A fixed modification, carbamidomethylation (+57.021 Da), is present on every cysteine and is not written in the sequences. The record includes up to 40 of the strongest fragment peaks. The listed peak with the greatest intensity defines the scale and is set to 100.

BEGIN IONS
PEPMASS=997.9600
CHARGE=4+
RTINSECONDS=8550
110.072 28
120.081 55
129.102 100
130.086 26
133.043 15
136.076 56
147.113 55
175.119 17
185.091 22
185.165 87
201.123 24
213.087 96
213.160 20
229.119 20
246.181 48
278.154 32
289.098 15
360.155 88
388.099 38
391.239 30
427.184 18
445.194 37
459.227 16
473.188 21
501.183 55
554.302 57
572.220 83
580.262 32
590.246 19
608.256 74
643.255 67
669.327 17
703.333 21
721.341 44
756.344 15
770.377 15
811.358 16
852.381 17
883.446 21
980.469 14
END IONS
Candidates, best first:
  VIPDFVCQGGDITKHDGTGGQSIYGDKFEDEN(deam)FDVK | doubtful
  VIPDFVCQ(deam)GGDITKHDGTGGQSIYGDKFEDENFDVK | doubtful
  VIPDFVCQGGDITKHDGTGGQ(deam)SIYGDKFEDENFDVK | doubtful
The doubt is over which residue is modified.
Observed mass: 3987.811 Da
Fragment annotation (first sequence):
110.072 → Imm-H
120.081 → Imm-F
129.102 → y1-H2O
130.086 → y1-NH3
133.043 → Imm-C(cam)
136.076 → Imm-Y
147.113 → y1
185.165 → a2
213.160 → b2
246.181 → y2
360.155 → internal-PDF
459.227 → internal-PDFV
554.302 → b5-H2O

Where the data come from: organism=Homo sapiens. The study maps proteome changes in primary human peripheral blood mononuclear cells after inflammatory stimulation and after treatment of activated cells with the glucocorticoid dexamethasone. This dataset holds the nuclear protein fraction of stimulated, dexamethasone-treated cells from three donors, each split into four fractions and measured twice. Sample details: material: peripheral blood mononuclear cells; treatment: inflammatory stimulation plus dexamethasone; extract: nuclear proteins; method: Q Exactive LC-MS/MS. Digestion: trypsin. Fragmentation = HCD.